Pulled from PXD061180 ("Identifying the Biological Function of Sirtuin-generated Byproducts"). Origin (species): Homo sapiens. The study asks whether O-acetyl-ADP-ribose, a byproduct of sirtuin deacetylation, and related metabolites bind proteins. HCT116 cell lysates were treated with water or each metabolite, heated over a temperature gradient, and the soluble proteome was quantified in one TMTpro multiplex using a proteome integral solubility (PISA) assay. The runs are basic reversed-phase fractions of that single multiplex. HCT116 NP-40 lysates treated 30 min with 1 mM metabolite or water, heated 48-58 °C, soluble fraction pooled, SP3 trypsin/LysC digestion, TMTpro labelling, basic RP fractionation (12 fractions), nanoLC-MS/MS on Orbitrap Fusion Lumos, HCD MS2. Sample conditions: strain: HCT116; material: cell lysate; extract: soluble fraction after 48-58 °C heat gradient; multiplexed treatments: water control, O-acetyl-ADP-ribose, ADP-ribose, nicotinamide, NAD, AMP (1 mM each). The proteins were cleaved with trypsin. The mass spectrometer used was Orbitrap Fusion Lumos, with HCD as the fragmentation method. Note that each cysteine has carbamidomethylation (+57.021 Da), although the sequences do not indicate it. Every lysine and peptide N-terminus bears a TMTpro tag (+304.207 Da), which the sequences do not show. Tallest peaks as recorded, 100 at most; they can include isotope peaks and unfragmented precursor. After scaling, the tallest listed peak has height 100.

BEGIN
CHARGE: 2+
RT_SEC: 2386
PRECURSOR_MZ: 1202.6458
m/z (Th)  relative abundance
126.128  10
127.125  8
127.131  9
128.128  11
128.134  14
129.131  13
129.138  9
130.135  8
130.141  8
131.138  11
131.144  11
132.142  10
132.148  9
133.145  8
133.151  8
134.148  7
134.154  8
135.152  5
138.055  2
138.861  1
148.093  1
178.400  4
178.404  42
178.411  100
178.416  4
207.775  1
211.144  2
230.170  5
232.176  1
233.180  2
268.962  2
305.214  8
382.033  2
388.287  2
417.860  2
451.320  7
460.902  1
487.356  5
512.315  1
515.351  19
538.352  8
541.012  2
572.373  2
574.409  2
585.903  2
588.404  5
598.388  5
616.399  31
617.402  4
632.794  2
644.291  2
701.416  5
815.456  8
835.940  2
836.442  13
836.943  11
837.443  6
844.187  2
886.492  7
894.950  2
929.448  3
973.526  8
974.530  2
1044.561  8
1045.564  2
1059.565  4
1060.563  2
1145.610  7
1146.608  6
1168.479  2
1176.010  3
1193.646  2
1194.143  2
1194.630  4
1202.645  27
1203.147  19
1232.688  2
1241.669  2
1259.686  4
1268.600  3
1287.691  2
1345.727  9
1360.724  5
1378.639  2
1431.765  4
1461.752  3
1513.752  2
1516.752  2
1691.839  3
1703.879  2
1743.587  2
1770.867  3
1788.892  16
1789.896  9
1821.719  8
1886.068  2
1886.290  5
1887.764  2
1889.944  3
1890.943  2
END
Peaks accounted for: [(451.320, "y1+ +K"), (538.352, "y2+ +S"), (701.416, "y3+ +Y"), (815.456, "y4+ +N"), (886.492, "y5+ +A"), (973.526, "y6+ +S"), (1044.561, "y7+ +A"), (1145.610, "y8+ +T"), (1345.727, "y10+ +SL"), (1691.839, "y14+"), (1788.892, "y15+ +P"), (894.950, "y15++"), (1889.944, "y16+ +T"), (515.351, "b2+ +PL"), (616.399, "b3+ +T"), (1059.565, "b8+"), (1259.686, "b10+ +SL"), (1360.724, "b11+ +T"), (1431.765, "b12+ +A"), (1703.879, "b15+ +SAN"), (1770.867, "y15-H2O+"), (598.388, "b3-H2O+"), (1241.669, "b10-H2O+"), (487.356, "a2+"), (588.404, "a3+"), (1193.646, "p-H2O++"), (1202.645, "p++"), (305.214, "tag ion"), (126.128, "reporter ion"), (127.125, "reporter ion"), (127.131, "reporter ion"), (128.128, "reporter ion"), (128.134, "reporter ion"), (129.131, "reporter ion"), (129.138, "reporter ion"), (130.135, "reporter ion"), (130.141, "reporter ion"), (131.138, "reporter ion"), (131.144, "reporter ion"), (132.142, "reporter ion"), (132.148, "reporter ion"), (133.145, "reporter ion"), (133.151, "reporter ion"), (134.148, "reporter ion"), (134.154, "reporter ion"), (135.152, "reporter ion"), (617.402, "b3+ 13C"), (974.530, "y6+ 13C"), (1045.564, "y7+ 13C"), (1060.563, "b8+ 13C"), (1146.608, "y8+ 13C"), (1194.143, "p-H2O++ 13C"), (1203.147, "p++ 13C"), (1789.896, "y15+ 13C"), (1890.943, "y16+ 13C")]
Match: PLTPGSSDSLTASANYSK
Certainty: confident, 99%
Elemental formula: C92[13C]14H172N22[15N]4O36; Precursor error: -0.3 ppm; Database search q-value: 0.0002; Protein match: Triple functional domain protein (TRIO, O75962)